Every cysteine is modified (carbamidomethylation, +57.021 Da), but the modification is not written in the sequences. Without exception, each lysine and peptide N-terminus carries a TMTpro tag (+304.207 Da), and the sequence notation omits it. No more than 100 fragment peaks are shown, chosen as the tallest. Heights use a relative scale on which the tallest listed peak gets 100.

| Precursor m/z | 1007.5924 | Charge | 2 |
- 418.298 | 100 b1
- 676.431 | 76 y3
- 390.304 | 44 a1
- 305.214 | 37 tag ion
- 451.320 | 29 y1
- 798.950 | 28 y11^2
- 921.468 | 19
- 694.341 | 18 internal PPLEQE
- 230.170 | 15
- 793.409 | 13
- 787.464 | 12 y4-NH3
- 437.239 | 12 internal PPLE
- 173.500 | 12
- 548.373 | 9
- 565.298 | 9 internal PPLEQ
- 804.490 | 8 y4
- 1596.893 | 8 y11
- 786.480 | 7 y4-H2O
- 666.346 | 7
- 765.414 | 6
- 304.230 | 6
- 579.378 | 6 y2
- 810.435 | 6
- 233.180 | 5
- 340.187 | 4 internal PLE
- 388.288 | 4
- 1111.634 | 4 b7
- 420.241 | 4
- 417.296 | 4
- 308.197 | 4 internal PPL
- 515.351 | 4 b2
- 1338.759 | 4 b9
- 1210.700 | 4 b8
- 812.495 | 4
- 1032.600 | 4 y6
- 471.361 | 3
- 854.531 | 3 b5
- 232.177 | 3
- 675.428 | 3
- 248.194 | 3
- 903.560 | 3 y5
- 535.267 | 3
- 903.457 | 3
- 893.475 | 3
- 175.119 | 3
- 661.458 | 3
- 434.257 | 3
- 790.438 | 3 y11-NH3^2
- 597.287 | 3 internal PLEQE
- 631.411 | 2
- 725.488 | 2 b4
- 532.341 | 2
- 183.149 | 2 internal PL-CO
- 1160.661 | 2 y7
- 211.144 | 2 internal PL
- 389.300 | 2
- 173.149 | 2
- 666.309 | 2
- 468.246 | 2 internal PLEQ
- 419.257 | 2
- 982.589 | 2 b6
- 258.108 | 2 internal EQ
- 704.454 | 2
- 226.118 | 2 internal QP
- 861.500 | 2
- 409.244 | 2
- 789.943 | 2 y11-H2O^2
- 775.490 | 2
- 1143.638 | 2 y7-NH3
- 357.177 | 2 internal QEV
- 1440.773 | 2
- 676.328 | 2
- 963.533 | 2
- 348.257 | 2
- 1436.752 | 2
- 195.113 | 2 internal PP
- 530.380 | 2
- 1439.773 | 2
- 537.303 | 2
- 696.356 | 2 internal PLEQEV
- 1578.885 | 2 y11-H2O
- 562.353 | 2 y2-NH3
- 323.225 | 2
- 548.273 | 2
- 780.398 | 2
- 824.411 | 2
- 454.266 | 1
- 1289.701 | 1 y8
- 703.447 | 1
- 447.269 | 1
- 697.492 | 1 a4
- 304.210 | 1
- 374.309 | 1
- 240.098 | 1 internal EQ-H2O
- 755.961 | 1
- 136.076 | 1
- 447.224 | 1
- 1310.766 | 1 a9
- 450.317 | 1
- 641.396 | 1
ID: LPPLEQEVQPQK
Match confidence: 99%
Modifications: only the fixed ones
Elemental formula: C79[13C]14H154N18[15N]4O26
Calculated monoisotopic mass: 2013.1756 Da
Error: -2.6 ppm
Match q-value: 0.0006
Measured neutral mass: 2013.170 Da
Order taken from the database: P3-L4

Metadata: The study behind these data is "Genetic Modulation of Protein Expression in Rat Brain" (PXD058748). Organism(s): Rattus norvegicus. Sample conditions: material: whole brain. Proteolysis was carried out with trypsin. Peptides were fragmented with HCD and the spectra were recorded on Orbitrap Fusion.